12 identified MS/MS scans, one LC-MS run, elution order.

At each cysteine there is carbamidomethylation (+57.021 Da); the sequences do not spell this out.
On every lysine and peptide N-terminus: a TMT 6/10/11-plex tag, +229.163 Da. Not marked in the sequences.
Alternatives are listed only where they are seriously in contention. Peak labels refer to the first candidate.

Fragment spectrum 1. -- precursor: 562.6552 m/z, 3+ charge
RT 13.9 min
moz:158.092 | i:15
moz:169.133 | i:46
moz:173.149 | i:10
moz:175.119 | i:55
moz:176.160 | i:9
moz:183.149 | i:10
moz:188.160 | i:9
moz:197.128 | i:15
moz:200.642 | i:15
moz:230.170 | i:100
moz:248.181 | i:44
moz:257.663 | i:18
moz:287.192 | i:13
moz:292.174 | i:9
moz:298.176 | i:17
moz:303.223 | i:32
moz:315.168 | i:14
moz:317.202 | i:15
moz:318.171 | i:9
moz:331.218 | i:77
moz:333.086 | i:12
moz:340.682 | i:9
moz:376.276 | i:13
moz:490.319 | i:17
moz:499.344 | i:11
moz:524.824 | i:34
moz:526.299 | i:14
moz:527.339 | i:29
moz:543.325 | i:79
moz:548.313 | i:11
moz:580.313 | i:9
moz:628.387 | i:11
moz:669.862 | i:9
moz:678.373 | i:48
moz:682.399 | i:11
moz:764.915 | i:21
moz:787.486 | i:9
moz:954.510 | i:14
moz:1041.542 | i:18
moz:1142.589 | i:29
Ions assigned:
y1 175.119
y5 543.325
y11 2+ 580.313
y13 2+ 678.373
b1 331.218
b3 527.339
b4 628.387
y1-NH3 158.092
y5-NH3 526.299
y6-NH3 682.399
y9-NH3 954.510
y10-NH3 1041.542
y11-NH3 1142.589
y13-NH3 2+ 669.862
a1 303.223
a3 499.344
internal-PV-CO 169.133
internal-PV 197.128
internal-PVT 298.176
cleaved tag 230.170
Best hit: TPVTSGSQRPLSAR [good, 90%]
Precursor mass error: +0.9 ppm; Explained intensity: 68%; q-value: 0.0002; Observed mass: 1684.944 Da; Residues the ladder does not order: P2-V3, S5-R9, P10-A13

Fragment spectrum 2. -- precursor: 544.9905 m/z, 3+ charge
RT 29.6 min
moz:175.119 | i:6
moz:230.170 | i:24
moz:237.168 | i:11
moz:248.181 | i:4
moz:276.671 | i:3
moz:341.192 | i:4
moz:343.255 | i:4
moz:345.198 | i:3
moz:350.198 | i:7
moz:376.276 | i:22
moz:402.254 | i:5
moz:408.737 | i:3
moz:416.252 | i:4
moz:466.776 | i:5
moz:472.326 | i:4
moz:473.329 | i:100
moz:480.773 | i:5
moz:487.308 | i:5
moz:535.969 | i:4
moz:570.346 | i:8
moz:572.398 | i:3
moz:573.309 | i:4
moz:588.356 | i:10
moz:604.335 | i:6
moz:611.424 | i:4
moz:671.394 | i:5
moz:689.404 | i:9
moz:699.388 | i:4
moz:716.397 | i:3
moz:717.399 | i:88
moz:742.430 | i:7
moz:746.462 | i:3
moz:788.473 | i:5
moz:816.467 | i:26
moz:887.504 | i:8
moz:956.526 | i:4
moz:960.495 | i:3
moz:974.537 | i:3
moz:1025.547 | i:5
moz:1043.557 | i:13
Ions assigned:
y1 376.276
y2 473.329
y2 2+ 237.168
y3 572.398
y5 746.462
b1 343.255
b3 487.308
b4 588.356
b5 717.399
b6 816.467
b7 887.504
b8 974.537
b4-H2O 570.346
b5-H2O 699.388
b8-H2O 956.526
b9-H2O 1043.557
a5 689.404
a6 788.473
cleaved tag 230.170
Best hit: LGSTEVASSVPK [firm, 99%]
Precursor mass error: -0.2 ppm; Explained intensity: 79%; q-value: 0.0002; Protein's organism: Rattus norvegicus; Observed mass: 1631.950 Da; Residues the ladder does not order: G2-S3

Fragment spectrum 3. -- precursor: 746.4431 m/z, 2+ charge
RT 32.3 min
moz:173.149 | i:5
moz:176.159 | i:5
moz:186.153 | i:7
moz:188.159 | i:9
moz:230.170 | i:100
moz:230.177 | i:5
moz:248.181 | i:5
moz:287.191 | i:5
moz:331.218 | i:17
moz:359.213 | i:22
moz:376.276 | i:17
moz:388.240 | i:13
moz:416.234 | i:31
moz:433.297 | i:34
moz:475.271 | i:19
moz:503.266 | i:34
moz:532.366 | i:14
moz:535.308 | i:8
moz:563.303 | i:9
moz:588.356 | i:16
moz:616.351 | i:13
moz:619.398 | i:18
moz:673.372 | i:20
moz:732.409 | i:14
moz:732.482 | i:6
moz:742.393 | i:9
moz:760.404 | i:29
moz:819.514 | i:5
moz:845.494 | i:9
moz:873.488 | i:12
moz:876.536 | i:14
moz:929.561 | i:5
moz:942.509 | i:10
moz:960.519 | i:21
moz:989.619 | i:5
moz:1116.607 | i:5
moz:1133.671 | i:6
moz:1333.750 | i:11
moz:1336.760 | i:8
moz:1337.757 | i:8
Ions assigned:
y1 376.276
y2 433.297
y3 532.366
y4 619.398
y5 732.482
y6 819.514
y7 876.536
y8 989.619
y10 1133.671
b1 359.213
b2 416.234
b3 503.266
b4 616.351
b5 673.372
b6 760.404
b7 873.488
b8 960.519
b10 1116.607
b6-H2O 742.393
b8-H2O 942.509
a1 331.218
a2 388.240
a3 475.271
a4 588.356
a6 732.409
a7 845.494
cleaved tag 230.170
Best hit: EGSLGSLSVGK [firm, 99%]
Precursor mass error: +0.4 ppm; Explained intensity: 85%; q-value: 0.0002; Protein's organism: Rattus norvegicus; Observed mass: 1490.872 Da; Residues the ladder does not order: none

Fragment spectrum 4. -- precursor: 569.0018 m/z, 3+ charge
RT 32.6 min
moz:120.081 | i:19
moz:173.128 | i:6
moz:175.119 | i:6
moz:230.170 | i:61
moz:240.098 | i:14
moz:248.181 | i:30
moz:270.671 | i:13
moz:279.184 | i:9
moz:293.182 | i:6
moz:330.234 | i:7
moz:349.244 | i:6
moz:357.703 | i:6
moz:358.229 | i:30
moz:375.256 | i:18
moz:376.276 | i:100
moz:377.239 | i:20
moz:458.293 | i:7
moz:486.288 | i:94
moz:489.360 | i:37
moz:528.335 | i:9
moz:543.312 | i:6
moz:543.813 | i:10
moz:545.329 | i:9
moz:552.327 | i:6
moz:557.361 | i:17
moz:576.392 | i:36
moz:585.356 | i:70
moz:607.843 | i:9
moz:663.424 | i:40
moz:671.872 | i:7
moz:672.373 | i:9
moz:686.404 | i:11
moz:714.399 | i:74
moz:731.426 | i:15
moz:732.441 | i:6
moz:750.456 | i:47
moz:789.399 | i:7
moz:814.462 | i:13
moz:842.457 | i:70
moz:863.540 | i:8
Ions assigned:
y1 376.276
y2 489.360
y3 576.392
y4 663.424
y5 750.456
y6 863.540
b1 358.229
b2 486.288
b3 585.356
b4 714.399
b5 842.457
y5-H2O 732.441
a1 330.234
a2 458.293
a3 557.361
a4 686.404
a5 814.462
cleaved tag 230.170
Best hit: QQVEQLSSSLK [firm, 99%]
Precursor mass error: +0.7 ppm; Explained intensity: 75%; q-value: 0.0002; Protein's organism: Rattus norvegicus; Observed mass: 1703.984 Da; Residues the ladder does not order: none

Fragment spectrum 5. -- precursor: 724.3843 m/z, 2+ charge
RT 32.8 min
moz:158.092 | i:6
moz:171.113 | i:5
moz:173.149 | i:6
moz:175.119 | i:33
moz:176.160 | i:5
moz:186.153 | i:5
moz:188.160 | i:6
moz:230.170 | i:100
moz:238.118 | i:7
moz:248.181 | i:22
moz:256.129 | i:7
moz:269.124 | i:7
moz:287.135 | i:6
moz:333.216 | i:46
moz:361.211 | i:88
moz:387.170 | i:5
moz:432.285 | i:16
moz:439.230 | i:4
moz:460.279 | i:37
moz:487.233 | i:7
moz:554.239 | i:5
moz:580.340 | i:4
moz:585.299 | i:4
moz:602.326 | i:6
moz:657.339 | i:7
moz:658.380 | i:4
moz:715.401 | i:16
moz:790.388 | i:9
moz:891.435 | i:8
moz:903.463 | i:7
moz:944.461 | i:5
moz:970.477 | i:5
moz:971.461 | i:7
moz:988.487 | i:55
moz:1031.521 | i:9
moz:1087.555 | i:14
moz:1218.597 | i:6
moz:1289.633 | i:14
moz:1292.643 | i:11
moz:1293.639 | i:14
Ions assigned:
y1 175.119
y6 602.326
y8 790.388
y9 891.435
y10 988.487
y11 1087.555
b1 361.211
b2 460.279
b4 658.380
b5 715.401
b7 903.463
b9 1031.521
y1-NH3 158.092
y2-NH3 287.135
y6-NH3 585.299
y10-H2O 970.477
y10-NH3 971.461
a1 333.216
a2 432.285
internal-GL 171.113
internal-PTG-H2O 238.118
internal-PTG 256.129
internal-PTGM 387.170
cleaved tag 230.170
Best hit: MVPTGMGAGLER [firm, 99%]
Precursor mass error: +1.0 ppm; Explained intensity: 79%; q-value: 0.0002; Protein's organism: Rattus norvegicus; Observed mass: 1446.754 Da; Residues the ladder does not order: A8-G9, L10-E11

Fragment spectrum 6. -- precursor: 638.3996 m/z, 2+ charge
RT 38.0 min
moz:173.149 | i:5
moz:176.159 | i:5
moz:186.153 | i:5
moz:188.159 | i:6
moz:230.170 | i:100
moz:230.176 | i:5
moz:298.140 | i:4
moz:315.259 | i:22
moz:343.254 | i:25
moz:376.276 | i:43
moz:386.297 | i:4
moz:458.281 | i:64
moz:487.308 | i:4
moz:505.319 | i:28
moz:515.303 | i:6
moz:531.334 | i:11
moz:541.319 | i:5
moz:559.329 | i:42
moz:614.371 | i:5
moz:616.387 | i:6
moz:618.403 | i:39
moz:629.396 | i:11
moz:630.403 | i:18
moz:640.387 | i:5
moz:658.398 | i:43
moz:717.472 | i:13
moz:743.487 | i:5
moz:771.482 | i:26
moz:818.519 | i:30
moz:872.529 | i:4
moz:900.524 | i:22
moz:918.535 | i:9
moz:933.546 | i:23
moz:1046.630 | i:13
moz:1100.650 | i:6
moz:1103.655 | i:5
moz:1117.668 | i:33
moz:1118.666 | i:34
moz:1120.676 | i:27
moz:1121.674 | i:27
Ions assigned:
y1 376.276
y2 505.319
y3 618.403
y4 717.472
y5 818.519
y6 933.546
b1 343.254
b2 458.281
b3 559.329
b4 658.398
b5 771.482
b6 900.524
y2-H2O 487.308
b3-H2O 541.319
b4-H2O 640.387
a1 315.259
a3 531.334
a4 630.403
a5 743.487
a6 872.529
prec-H2O 2+ 629.396
cleaved tag 230.170
Best hit: LDTVLEK [firm, 99%]
Precursor mass error: -0.4 ppm; Explained intensity: 74%; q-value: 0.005; Protein's organism: Rattus norvegicus; Observed mass: 1274.785 Da; Residues the ladder does not order: none

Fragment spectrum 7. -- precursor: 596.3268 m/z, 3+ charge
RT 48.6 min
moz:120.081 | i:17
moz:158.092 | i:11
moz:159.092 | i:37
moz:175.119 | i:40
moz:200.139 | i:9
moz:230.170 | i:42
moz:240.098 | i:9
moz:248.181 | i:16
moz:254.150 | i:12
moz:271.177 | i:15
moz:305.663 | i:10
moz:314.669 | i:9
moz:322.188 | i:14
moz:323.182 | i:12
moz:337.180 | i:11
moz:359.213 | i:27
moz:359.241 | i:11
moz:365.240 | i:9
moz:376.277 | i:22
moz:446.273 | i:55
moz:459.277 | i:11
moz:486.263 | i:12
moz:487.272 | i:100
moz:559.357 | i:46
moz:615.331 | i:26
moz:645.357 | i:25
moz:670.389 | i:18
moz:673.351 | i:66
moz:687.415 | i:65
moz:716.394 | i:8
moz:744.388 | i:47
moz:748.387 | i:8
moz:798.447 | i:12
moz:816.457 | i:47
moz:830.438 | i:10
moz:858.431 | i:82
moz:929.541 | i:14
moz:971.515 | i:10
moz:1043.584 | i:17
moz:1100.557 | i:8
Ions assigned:
y1 175.119
y3 359.241
y4 446.273
y5 559.357
y6 687.415
y7 816.457
y8 929.541
y9 1043.584
b1 359.213
b2 487.272
b3 673.351
b4 744.388
b5 858.431
b6 971.515
b7 1100.557
y1-NH3 158.092
y2-NH3 271.177
y6-NH3 670.389
y7-H2O 798.447
a2 459.277
a3 645.357
a4 716.394
a5 830.438
imm W 159.092
cleaved tag 230.170
Best hit: EQWANLEQLSAIR [firm, 99%]
Precursor mass error: +0.5 ppm; Explained intensity: 81%; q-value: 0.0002; Protein's organism: Rattus norvegicus; Observed mass: 1785.959 Da; Residues the ladder does not order: A11-I12

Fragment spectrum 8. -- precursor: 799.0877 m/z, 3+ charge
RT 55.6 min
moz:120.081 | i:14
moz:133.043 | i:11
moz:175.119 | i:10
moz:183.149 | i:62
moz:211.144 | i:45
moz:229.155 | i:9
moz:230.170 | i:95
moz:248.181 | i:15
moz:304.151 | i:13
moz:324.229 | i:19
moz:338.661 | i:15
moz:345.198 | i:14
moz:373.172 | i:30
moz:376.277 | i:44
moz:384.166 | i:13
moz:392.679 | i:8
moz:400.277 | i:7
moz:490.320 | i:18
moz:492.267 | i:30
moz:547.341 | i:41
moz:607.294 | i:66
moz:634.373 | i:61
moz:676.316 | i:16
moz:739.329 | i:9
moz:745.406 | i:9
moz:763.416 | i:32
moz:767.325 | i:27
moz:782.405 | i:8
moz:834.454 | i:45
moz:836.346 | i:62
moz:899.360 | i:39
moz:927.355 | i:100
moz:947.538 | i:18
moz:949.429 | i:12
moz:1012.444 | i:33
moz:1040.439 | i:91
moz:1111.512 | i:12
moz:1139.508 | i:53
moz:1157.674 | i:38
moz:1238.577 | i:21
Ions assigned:
y1 376.277
y2 490.320
y3 547.341
y4 634.373
y5 763.416
y6 834.454
y7 947.538
y9 1157.674
b1 345.198
b2 492.267
b3 607.294
b4 767.325
b5 927.355
b6 1040.439
b7 1139.508
b8 1238.577
y5-H2O 745.406
a4 739.329
a5 899.360
a6 1012.444
a7 1111.512
internal-PL-CO 183.149
internal-PL 211.144
internal-PLI 324.229
imm F 120.081
imm C(cam) 133.043
cleaved tag 230.170
Best hit: DFDCCLVVPLIAESGNK [firm, 99%]
Precursor mass error: +3.5 ppm; Explained intensity: 83%; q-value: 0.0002; Protein's organism: Rattus norvegicus; Observed mass: 2394.241 Da; Residues the ladder does not order: P9-L10

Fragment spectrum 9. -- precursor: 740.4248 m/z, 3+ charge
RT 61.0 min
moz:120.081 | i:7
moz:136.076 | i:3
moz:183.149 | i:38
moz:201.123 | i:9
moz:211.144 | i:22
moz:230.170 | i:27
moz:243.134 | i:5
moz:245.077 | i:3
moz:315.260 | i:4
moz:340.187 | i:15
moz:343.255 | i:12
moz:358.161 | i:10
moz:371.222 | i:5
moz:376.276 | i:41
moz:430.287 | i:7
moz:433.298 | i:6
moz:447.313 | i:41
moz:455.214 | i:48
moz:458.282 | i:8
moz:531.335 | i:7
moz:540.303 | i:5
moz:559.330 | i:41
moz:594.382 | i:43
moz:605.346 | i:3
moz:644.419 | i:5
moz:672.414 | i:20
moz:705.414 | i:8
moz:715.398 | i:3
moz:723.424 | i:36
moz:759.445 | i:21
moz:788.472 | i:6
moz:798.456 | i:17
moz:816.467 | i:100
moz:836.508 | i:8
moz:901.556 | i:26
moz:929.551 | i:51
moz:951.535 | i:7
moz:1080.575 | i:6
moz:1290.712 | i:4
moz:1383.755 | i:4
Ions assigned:
y1 376.276
y2 447.313
y3 594.382
y4 723.424
y5 836.508
y6 951.535
y7 1080.575
y9 1290.712
b1 343.255
b2 430.287
b3 559.330
b4 672.414
b5 759.445
b6 816.467
b7 929.551
b11 1383.755
y4-H2O 705.414
b6-H2O 798.456
a1 315.260
a3 531.335
a4 644.419
a6 788.472
a7 901.556
internal-IP-CO 183.149
internal-IS 201.123
internal-IP 211.144
internal-EI 243.134
internal-ED 245.077
internal-PLE 340.187
internal-LED 358.161
internal-PLED 455.214
imm F 120.081
cleaved tag 230.170
Best hit: LSEISGIPLEDIEFAK [firm, 99%]
Precursor mass error: +1.0 ppm; Explained intensity: 96%; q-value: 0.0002; Observed mass: 2218.253 Da; Residues the ladder does not order: P8-L9

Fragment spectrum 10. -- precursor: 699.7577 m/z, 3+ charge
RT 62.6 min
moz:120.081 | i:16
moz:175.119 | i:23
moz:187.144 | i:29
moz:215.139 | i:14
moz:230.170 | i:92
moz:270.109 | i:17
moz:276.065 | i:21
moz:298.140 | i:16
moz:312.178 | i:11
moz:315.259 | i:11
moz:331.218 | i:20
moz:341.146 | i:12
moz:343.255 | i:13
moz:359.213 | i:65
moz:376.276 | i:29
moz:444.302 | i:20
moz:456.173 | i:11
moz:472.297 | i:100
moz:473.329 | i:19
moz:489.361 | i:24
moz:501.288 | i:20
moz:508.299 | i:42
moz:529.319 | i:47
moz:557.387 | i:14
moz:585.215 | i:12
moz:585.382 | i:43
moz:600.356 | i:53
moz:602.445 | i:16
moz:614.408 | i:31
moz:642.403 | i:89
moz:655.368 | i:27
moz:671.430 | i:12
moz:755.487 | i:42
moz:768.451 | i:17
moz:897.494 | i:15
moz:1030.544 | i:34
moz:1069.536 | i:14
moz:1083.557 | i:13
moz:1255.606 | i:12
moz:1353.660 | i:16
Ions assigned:
y1 376.276
y2 489.361
y3 602.445
b3 501.288
b4 600.356
b8 1069.536
cleaved tag 230.170
Best hit: AAEVPNEELVTLLLK [good, 90%]
Precursor mass error: +0.7 ppm; Explained intensity: 22%; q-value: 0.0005; Protein's organism: Rattus norvegicus; Observed mass: 2096.251 Da; Residues the ladder does not order: A1-E3, P5-E8, L9-L12

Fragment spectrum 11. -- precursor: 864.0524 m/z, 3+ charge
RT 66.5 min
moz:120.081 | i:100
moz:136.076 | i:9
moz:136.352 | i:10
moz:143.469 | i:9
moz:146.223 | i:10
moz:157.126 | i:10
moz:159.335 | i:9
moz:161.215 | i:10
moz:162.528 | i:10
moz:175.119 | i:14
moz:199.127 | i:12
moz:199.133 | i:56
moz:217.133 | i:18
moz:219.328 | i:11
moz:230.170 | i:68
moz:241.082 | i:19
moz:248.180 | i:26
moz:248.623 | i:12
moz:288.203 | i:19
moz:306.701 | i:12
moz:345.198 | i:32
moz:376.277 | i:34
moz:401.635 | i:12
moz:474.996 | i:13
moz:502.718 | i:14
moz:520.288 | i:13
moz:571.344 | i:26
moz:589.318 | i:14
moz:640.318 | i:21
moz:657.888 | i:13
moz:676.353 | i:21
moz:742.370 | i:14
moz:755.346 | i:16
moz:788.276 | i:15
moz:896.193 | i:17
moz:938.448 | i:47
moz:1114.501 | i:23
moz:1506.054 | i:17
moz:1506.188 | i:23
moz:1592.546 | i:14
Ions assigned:
y1 175.119
y5 640.318
y6 755.346
y9 1114.501
b1 345.198
b3 589.318
b4 676.353
b6 938.448
imm F 120.081
cleaved tag 230.170
Best hit: DPFSFDFFEDPFDDFFGNR [good, 90%]
Precursor mass error: +1.0 ppm; Explained intensity: 42%; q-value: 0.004; Observed mass: 2589.135 Da; Residues the ladder does not order: P2-F3, F5-D6, F7-D10, P11-D13, F15-N18

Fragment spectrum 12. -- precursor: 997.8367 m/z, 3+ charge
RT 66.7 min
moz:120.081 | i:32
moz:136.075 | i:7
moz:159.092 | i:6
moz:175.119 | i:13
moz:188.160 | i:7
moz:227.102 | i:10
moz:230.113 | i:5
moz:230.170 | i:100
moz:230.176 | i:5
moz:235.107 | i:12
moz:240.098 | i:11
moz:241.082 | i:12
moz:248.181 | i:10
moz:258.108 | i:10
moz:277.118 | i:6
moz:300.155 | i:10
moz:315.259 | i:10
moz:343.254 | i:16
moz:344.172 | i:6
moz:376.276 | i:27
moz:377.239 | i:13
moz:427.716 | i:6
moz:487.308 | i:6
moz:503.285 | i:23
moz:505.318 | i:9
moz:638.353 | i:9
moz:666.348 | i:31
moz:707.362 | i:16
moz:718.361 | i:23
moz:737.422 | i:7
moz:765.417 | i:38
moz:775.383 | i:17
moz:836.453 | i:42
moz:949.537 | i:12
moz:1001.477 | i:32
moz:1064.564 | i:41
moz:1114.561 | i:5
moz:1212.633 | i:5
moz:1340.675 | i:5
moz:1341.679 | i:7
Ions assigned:
y1 175.119
y5 707.362
b1 377.239
b4 718.361
b5 775.383
b7 1001.477
b8 1114.561
y2-NH3 344.172
internal-ADA 258.108
imm F 120.081
imm W 159.092
cleaved tag 230.170
Best hit: FPEDGPELEEVLTQLATADAQFWR [good, 90%]
Precursor mass error: +0.6 ppm; Explained intensity: 41%; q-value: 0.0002; Observed mass: 2990.488 Da; Residues the ladder does not order: P2-D4, P6-E7, E9-D19, A20-W23

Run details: Organism of origin: Rattus norvegicus. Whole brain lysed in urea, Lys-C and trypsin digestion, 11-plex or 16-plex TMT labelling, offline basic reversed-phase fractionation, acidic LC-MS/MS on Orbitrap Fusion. The sample: material: whole brain. The proteins were cleaved with trypsin. The spectra come from Orbitrap Fusion, and fragmentation was by HCD.